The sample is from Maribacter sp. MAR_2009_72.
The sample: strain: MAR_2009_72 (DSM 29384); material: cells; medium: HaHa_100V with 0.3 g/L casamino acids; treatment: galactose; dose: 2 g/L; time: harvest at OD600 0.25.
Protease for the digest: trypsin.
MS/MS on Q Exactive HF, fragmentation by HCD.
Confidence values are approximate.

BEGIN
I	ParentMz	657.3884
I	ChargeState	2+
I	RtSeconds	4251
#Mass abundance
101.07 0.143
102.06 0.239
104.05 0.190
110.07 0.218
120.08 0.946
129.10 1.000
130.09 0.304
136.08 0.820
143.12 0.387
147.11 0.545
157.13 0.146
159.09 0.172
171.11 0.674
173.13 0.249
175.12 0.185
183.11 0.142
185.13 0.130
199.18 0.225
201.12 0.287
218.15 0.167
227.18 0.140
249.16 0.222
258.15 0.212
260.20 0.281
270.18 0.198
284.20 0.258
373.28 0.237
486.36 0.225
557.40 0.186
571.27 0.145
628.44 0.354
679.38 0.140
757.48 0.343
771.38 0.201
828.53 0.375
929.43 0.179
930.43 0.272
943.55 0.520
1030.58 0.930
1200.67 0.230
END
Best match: LGLSDAEAALLIK [99%]
Intensity explained: 64%
Cleavages seen: 11 of 12
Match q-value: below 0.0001
Neutral mass: 1312.762 Da
Ion assignments:
129.10  y1-H2O
1030.58  y10
171.11  b2
147.11  y1
943.55  y9
143.12  a2
628.44  y6
757.48  y7
130.09  y1-NH3
201.12  int(LS)
260.20  y2
284.20  b3
173.13  int(LS-CO)
102.06  imm(E)
373.28  y3
1200.67  y12
486.36  y4
199.18  int(LL-CO)
258.15  int(GLS)
557.40  y5
157.13  int(AL-CO)
183.11  int(LS-H2O)
227.18  int(LL)
185.13  int(AL)